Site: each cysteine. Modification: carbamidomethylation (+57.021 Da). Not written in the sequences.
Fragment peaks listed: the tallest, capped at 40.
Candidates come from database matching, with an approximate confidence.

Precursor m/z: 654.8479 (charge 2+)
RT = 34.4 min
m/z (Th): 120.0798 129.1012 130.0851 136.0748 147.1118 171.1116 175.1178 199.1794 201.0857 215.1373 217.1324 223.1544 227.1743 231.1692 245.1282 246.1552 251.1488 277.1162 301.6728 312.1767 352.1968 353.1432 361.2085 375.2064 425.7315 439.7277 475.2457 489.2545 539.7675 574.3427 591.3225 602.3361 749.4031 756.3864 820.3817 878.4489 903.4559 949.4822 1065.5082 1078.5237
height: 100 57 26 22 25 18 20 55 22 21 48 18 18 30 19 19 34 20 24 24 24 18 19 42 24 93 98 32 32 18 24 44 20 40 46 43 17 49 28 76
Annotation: 231.1692 (y2 +IV), 251.1488 (b2 +HL), 352.1968 (b3 +T), 489.2545 (b4 +H), 602.3361 (b5 +L), 301.6728 (b5^2), 749.4031 (b6 +F), 375.2064 (b6^2), 878.4489 (b7 +E), 439.7277 (b7^2), 949.4822 (b8 +A), 475.2457 (b8^2), 1078.5237 (b9 +E), 539.7675 (b9^2), 223.1544 (a2), 574.3427 (a5), 201.0857 (internal EA), 215.1373 (internal LT), 277.1162 (internal FE), 120.0798 (F immonium)
Sequences that fit:
  HLTHLFEAEIV (prob. 0.99)
Modifications: none; Chemical formula: C61H93N15O17; Monoisotopic mass: 1307.6874 Da; Precursor error: -4.7 ppm; Explained intensity: 60%; Bond coverage: 8 of 10; Source protein: Octanoyltransferase (lipB, A5FIL6); Stretches of unproven order: H1-L2, I10-V11

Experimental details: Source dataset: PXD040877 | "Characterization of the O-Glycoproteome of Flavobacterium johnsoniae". Species sampled: Flavobacterium johnsoniae UW101. Experimental condition: strain: UW101; material: soluble fraction; extract: SDS-PAGE gel bands, trypsin digest. The proteins had been digested by trypsin. Acquired on Orbitrap Fusion Lumos.